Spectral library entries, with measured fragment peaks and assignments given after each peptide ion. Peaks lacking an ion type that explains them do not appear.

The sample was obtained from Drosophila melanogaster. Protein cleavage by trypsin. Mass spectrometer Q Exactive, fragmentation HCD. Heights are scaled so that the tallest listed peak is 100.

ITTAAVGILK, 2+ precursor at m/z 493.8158
  (129.102 59%) = y1-H2O
  (130.086 30%) = y1-NH3
  (147.113 69%) = y1
  (187.144 59%) = a2
  (197.128 18%) = b2-H2O
  (215.139 25%) = b2
  (242.186 17%) = y2-H2O
  (244.129 10%) = int(TAA)
  (260.197 100%) = y2
  (298.176 9%) = b3-H2O
  (299.172 8%) = int(AAVG)
  (373.280 6%) = y3
  (430.302 25%) = y4
  (529.371 20%) = y5
  (600.407 30%) = y6
  (671.444 25%) = y7
  (772.493 45%) = y8
  (873.541 23%) = y9
Confidence: confident

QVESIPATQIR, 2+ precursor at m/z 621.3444
  (242.150 3%) = int(QI)
  (339.166 7%) = b3-H2O
  (340.149 7%) = b3-NH3
  (343.201 5%) = y6(2+)
  (357.174 3%) = b3
  (398.203 5%) = int(PATQ)
  (426.197 11%) = b4-H2O
  (427.182 5%) = b4-NH3
  (511.287 4%) = int(PATQI)
  (517.309 3%) = y4
  (539.284 3%) = b5-H2O
  (588.343 4%) = y5
  (612.342 6%) = precursor-H2O(2+)
  (668.372 6%) = y6-NH3
  (685.397 100%) = y6
  (798.481 6%) = y7
  (885.513 15%) = y8
  (996.541 3%) = y9-H2O
  (1014.555 26%) = y9
Confidence: confident

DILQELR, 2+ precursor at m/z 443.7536
  (101.071 4%) = Q immonium
  (158.092 5%) = y1-NH3
  (175.119 17%) = y1
  (201.123 100%) = a2
  (229.118 17%) = b2
  (242.150 6%) = int(LQ)
  (258.108 2%) = int(QE)
  (271.176 4%) = y2-NH3
  (288.203 22%) = y2
  (371.193 4%) = int(LQE)
  (417.245 11%) = y3
  (527.295 3%) = y4-H2O
  (528.278 7%) = y4-NH3
  (545.303 27%) = y4
  (641.356 2%) = y5-NH3
  (658.387 46%) = y5
Confidence: confident

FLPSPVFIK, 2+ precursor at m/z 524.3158
  (120.081 100%) = F immonium
  (129.102 29%) = y1-H2O
  (130.086 10%) = y1-NH3
  (147.113 15%) = y1
  (157.097 13%) = int(PS-CO)
  (167.081 4%) = int(PS-H2O)
  (169.133 6%) = int(PV-CO)
  (185.092 13%) = int(PS)
  (197.128 9%) = int(PV)
  (233.165 40%) = a2
  (260.197 4%) = y2
  (261.159 5%) = b2
  (344.197 13%) = int(PVF)
  (381.214 6%) = int(PSPV)
  (394.240 8%) = y7(2+)
  (407.265 9%) = y3
  (457.280 4%) = int(PVFI)
  (528.283 9%) = int(PSPVF)
  (603.386 25%) = y5
  (641.368 4%) = b6
  (690.418 10%) = y6
  (787.472 17%) = y7
Confidence: confident

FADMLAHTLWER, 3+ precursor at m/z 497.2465
  (104.053 8%) = M immonium
  (110.072 23%) = H immonium
  (120.081 100%) = F immonium
  (157.133 3%) = int(LA-CO)
  (159.092 2%) = W immonium
  (175.119 13%) = y1
  (185.128 3%) = int(LA)
  (191.118 15%) = a2
  (209.104 4%) = int(AH)
  (215.139 2%) = int(TL)
  (219.080 7%) = int(DM-CO)
  (219.112 5%) = b2
  (247.074 7%) = int(DM)
  (318.112 4%) = int(ADM)
  (334.140 2%) = b3
  (360.158 3%) = int(DML)
  (412.215 5%) = y6-H2O(2+)
  (421.219 5%) = y6(2+)
  (447.732 2%) = y7-H2O(2+)
  (456.737 2%) = y7(2+)
  (490.239 3%) = y3
  (603.323 6%) = y4
  (671.829 2%) = y11(2+)
  (704.372 13%) = y5
  (823.428 3%) = y6-H2O
  (841.431 11%) = y6
  (912.469 10%) = y7
  (1025.545 3%) = y8
Confidence: confident